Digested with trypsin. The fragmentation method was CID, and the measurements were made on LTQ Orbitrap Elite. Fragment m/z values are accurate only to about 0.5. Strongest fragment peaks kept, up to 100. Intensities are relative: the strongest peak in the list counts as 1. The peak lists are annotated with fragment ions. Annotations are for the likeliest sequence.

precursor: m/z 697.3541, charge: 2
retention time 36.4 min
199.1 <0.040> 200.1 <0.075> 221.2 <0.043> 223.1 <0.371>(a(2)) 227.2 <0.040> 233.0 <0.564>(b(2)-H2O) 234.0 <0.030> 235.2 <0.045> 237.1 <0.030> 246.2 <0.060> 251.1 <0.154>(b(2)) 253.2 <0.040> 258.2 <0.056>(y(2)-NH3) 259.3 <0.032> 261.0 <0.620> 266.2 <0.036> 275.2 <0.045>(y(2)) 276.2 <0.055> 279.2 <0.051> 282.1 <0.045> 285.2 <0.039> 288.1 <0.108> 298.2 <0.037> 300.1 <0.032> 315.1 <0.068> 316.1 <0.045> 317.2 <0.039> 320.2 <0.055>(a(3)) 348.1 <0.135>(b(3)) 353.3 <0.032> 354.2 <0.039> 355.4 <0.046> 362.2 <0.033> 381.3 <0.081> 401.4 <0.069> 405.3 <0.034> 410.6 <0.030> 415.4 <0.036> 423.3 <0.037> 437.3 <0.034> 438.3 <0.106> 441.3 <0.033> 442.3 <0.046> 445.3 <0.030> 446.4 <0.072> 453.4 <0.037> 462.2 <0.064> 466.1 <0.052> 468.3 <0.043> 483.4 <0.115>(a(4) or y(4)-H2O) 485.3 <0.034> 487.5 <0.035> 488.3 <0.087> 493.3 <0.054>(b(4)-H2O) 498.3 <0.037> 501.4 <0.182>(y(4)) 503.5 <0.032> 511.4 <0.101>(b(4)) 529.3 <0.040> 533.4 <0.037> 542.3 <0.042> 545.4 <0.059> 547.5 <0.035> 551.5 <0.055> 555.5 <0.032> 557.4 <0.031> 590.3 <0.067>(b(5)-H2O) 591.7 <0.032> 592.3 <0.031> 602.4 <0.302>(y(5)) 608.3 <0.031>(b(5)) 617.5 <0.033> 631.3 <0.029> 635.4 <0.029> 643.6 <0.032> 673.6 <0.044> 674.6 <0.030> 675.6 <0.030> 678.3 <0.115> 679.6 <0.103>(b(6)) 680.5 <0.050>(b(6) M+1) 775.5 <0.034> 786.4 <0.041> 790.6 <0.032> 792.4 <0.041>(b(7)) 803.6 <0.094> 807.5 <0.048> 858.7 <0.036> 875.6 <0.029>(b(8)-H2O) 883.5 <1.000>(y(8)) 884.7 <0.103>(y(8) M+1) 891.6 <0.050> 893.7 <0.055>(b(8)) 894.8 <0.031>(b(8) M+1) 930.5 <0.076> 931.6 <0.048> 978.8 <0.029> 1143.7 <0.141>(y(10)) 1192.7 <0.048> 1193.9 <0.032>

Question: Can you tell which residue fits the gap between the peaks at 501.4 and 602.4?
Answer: The interval measures 101.0 and matches threonine (T), residue mass 101.0.

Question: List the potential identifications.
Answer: SYPYPALTPEQK 0.99

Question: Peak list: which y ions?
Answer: y2, y4, y5, y8 and y10.